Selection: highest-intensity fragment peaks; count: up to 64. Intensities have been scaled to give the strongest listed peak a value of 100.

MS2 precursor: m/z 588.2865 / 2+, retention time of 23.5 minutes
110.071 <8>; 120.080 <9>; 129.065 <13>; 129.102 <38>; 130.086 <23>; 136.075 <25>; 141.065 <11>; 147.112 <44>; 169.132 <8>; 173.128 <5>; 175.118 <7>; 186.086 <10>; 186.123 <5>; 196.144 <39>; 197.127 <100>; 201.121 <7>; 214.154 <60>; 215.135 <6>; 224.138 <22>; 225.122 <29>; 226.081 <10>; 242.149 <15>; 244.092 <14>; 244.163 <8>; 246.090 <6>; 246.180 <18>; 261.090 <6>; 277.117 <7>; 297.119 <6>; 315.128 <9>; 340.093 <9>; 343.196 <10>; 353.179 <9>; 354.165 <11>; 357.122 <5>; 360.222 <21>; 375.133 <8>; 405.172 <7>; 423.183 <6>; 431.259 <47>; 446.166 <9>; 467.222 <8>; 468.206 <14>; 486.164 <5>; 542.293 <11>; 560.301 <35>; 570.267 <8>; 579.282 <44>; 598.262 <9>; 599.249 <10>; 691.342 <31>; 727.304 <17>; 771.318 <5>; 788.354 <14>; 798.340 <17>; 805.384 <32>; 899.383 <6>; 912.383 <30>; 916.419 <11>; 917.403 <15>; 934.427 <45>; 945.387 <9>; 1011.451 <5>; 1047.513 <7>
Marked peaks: y1 at 147.112, y2 at 246.180, y3 at 360.222, y4 at 431.259, y5 at 560.301, y6 at 691.342, y7 at 805.384, y8 at 934.427, y9 at 1047.513, b2 at 242.149, y1-H2O at 129.102, y1-NH3 at 130.086, y5-H2O at 542.293, y7-NH3 at 788.354, y8-H2O at 916.419, y8-NH3 at 917.403, b2-H2O at 224.138, b2-NH3 at 225.122, b3-H2O at 353.179, b3-NH3 at 354.165, b4-H2O at 467.222, b4-NH3 at 468.206, b5-H2O at 598.262, b5-NH3 at 599.249, b6-H2O at 727.304, b7-H2O at 798.340, b8-H2O at 912.383, b9-H2O at 1011.451, a2 at 214.154, a3 at 343.196, prec-H2O++ at 579.282, internal-AN at 186.086, internal-EN-H2O at 226.081, internal-EN at 244.092, internal-NM at 246.090, internal-ME at 261.090, internal-EAN-H2O at 297.119, internal-EAN at 315.128, internal-ENM-H2O at 357.122, internal-ENM at 375.133, internal-NMEA at 446.166
Candidate: QLENMEANVK
Probability correct: 99%
Other contenders: none
Mods: none
Molecular formula: C48H82N14O18S
Error: -5.8 ppm
Matched intensity: 72%
Cleavages seen: 9 of 9
Neutral mass: 1174.558 Da
Order taken from the database: none

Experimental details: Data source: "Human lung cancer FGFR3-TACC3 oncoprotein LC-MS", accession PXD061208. Source species: Homo sapiens. Sample details: strain: A549; material: cell lysate immunoprecipitate; extract: anti-FLAG immunoprecipitation. Digest: trypsin. Measured on Orbitrap Exploris 480 (HCD).